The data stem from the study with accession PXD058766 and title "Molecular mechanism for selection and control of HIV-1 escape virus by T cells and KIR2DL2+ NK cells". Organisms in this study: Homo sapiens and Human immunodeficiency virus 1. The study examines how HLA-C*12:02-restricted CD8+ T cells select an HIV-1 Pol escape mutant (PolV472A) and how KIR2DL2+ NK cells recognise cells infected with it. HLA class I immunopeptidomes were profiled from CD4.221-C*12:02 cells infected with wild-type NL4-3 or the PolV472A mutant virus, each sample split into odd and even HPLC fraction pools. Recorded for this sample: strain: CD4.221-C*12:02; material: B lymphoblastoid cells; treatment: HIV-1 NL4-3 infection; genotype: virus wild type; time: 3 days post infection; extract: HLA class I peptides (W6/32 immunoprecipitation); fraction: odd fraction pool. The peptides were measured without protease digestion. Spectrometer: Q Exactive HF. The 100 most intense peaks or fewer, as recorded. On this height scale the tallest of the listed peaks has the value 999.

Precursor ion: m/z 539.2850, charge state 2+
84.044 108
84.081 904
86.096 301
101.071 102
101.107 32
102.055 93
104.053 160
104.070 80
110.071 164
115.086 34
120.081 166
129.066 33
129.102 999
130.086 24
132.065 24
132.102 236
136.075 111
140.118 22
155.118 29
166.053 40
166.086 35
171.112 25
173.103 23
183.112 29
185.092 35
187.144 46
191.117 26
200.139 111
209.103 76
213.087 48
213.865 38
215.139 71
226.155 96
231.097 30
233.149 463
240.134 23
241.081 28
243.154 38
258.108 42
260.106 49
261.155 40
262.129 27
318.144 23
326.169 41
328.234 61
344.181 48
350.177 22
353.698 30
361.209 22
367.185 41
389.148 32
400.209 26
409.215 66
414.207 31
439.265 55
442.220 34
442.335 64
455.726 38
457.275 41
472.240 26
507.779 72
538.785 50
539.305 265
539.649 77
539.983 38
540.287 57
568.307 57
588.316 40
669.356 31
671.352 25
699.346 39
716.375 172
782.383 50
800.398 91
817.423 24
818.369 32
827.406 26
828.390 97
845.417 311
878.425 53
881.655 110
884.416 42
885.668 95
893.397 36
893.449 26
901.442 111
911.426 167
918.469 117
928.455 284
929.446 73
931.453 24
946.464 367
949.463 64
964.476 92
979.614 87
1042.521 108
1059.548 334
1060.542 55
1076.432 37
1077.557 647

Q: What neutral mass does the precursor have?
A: The expression (m/z − 1.00728) × 2 evaluates to 1076.555 Da.

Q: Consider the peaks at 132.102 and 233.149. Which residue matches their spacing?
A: Gap 101.047: threonine (T), residue mass 101.048.

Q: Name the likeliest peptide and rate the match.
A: KAKEMQETL (0.99)

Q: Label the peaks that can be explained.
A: 84.04 (immonium E-H2O), 84.08 (immonium K-NH3), 86.10 (immonium L/I), 101.07 (immonium Q), 101.11 (a1), 102.06 (immonium E), 104.05 (immonium M), 132.10 (y1), 183.11 (b2-NH3), 200.14 (b2), 215.14 (y2-H2O), 233.15 (y2), 328.23 (b3), 344.18 (y3-H2O), 350.18 (b6-NH3(2+)), 389.15 (internal EMQ), 414.21 (b7-H2O(2+)), 439.27 (b4-H2O), 457.28 (b4), 472.24 (y4-H2O), 588.32 (b5), 699.35 (b6-NH3), 716.38 (b6), 817.42 (a7), 827.41 (b7-H2O), 828.39 (b7-NH3), 845.42 (b7), 878.43 (y7), 918.47 (a8), 928.46 (b8-H2O), 929.45 (b8-NH3), 931.45 (y8-H2O), 946.46 (b8), 949.46 (y8), 1077.56 (precursor)

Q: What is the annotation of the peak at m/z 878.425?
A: The m/z 878.425 peak is y7, meaning the last 7 residues (KEMQETL), charge 1+.

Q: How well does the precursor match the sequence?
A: The mass error is +1.7 ppm, as the calculated m/z is 539.2841.

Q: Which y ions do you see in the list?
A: y1, y2, y7 and y8.

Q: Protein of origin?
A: Golgin subfamily A member 4 (GOLGA4, Q13439, Homo sapiens), residues 962 to 970.